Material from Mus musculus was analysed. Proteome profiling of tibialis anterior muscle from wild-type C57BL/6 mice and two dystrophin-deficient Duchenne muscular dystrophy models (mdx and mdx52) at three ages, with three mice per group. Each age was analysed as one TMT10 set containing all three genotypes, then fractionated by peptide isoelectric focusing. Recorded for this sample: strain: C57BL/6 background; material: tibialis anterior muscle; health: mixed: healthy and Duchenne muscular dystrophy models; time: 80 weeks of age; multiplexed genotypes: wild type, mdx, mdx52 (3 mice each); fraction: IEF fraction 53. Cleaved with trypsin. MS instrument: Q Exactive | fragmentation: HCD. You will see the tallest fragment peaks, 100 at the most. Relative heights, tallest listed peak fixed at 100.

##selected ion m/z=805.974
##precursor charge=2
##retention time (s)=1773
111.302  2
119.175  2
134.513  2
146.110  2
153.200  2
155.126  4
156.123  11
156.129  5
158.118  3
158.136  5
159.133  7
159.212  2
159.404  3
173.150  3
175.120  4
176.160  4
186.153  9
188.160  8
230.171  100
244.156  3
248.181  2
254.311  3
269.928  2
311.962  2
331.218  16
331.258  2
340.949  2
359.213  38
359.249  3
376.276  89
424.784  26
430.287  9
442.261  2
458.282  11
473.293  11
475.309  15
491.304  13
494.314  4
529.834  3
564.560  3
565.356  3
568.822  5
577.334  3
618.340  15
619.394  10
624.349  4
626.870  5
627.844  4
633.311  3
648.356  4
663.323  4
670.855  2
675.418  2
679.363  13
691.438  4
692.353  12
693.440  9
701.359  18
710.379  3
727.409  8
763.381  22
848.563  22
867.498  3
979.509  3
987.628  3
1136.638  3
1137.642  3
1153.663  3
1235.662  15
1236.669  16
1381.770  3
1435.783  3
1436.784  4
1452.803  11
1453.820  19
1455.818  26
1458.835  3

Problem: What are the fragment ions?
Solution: 376.276 -> y1; 491.304 -> y2; 848.563 -> y3; 1153.663 -> y5; 577.334 -> y5 2+; 626.870 -> y6 2+; 359.213 -> b1; 458.282 -> b2; 648.356 -> b3; 763.381 -> b4; 1235.662 -> b6; 618.340 -> b6 2+; 359.249 -> y1-NH3; 473.293 -> y2-H2O; 1136.638 -> y5-NH3; 568.822 -> y5-NH3 2+; 331.218 -> a1; 430.287 -> a2; 230.171 -> tag ion; 1137.642 -> y5-NH3 13C; 1236.669 -> b6 13C

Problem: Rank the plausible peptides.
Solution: (tmt)-EVW(kyn)DK(tmt)DK(tmt)
Conf.: probable, 90%

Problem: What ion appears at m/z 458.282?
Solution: The identity of the m/z 458.282 peak is b2: the first 2 residues (EV), charge 1+.